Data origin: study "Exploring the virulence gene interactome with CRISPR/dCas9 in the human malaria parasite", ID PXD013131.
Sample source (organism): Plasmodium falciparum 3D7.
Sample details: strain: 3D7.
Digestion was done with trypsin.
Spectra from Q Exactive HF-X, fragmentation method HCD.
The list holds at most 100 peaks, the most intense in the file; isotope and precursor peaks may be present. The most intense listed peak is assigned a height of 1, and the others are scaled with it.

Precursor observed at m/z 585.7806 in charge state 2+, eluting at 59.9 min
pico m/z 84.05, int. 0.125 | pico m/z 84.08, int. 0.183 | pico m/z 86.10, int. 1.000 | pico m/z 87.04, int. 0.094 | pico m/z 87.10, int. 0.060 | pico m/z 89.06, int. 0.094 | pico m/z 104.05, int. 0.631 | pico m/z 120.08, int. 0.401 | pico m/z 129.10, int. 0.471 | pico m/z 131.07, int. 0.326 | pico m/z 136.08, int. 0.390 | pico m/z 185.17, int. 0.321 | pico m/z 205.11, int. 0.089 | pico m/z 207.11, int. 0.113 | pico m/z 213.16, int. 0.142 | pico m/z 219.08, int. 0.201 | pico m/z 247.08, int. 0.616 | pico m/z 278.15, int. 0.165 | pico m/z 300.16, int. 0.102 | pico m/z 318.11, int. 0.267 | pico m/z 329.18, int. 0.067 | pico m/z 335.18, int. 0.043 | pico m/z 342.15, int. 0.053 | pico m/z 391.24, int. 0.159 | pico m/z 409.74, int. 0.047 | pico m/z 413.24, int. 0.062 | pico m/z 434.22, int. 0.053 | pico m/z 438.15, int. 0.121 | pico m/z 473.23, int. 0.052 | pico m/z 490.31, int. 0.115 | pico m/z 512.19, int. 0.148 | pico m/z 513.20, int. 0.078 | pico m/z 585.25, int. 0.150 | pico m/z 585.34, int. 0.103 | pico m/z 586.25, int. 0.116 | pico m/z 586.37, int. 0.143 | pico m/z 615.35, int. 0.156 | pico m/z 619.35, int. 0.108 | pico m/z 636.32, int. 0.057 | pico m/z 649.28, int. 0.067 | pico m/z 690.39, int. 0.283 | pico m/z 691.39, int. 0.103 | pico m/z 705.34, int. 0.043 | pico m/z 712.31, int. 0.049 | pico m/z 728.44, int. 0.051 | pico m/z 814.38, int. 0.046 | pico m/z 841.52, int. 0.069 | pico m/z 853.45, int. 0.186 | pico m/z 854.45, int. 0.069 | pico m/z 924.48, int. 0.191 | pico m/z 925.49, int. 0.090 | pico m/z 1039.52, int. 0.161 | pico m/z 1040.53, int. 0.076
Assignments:
278.15  y2
391.24  y3
490.31  y4
619.35  y5
690.39  y6
853.45  y7
924.48  y8
1039.52  y9
247.08  b2
318.11  b3
129.10  y1-18
219.08  a2
185.17  int VL-28
213.16  int VL
300.16  int AEV
413.24  int AEVL
84.05  imm. E-18
84.08  imm. K-17
86.10  imm. L/I
104.05  imm. M
136.08  imm. Y
87.10  imm. L/I 13C
691.39  y6 13C
854.45  y7 13C
925.49  y8 13C
1040.53  y9 13C
Candidate peptides:
1. MDAYAEVLMK: firm
PTMs: none; Chemical formula: C51H83N11O16S2; Mass error: +0.5 ppm; Matched intensity: 69%; Backbone bonds with an ion: 8 of 9; Source protein: Fumarate hydratase (PF3D7_0927300, Q8I2N6); Position in protein: 584-593